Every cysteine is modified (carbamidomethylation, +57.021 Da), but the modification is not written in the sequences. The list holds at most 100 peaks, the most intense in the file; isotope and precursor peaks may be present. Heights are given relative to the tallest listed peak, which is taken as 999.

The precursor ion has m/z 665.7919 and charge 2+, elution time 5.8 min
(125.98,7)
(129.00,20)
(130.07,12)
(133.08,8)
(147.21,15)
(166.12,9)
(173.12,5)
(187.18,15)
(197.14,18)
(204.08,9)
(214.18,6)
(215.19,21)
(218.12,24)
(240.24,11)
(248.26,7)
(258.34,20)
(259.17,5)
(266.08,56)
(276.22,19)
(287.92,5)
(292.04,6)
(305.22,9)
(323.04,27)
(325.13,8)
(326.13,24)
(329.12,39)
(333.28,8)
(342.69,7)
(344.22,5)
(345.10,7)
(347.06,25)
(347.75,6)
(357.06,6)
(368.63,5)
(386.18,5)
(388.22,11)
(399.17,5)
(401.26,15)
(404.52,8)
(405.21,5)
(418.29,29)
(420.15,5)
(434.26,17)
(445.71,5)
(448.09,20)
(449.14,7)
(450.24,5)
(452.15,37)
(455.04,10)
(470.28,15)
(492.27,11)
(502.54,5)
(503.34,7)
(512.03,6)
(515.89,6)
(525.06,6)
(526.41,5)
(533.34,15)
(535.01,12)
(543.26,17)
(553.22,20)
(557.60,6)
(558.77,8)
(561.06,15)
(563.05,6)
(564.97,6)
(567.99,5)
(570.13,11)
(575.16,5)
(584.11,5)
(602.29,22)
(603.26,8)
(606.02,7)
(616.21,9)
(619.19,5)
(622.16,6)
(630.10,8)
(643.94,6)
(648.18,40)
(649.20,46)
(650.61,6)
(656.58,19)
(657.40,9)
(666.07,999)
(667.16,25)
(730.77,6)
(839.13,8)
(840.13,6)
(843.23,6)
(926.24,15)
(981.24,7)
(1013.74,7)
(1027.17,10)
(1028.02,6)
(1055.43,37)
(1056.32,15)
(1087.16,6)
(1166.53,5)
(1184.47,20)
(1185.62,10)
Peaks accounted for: 147.21 (y1 +K) | 276.22 (y2 +E) | 405.21 (y3 +E) | 492.27 (y4 +S) | 926.24 (b8) | 1055.43 (b9 +E) | 1184.47 (b10 +E) | 129.00 (y1-H2O) | 388.22 (y3-NH3) | 1166.53 (b10-H2O) | 656.58 (p-H2O++) | 1056.32 (b9 isotope) | 1185.62 (b10 isotope)
Match: SRDYTSESEEK [probable, 85%]
Modifications: none
Calculated monoisotopic mass: 1329.5685 Da
Error: +0.6 ppm
Backbone bonds with an ion: 4 of 10
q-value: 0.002
Protein's organism: Homo sapiens

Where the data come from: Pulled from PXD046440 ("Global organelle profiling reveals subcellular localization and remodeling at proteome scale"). Organisms in this study: Homo sapiens and Human coronavirus OC43. The sample: strain: HEK293; material: cells. Digested with trypsin. Note that the data were acquired on Orbitrap Fusion Lumos with HCD fragmentation. Fragment masses are of low resolution, good to about 0.5 m/z.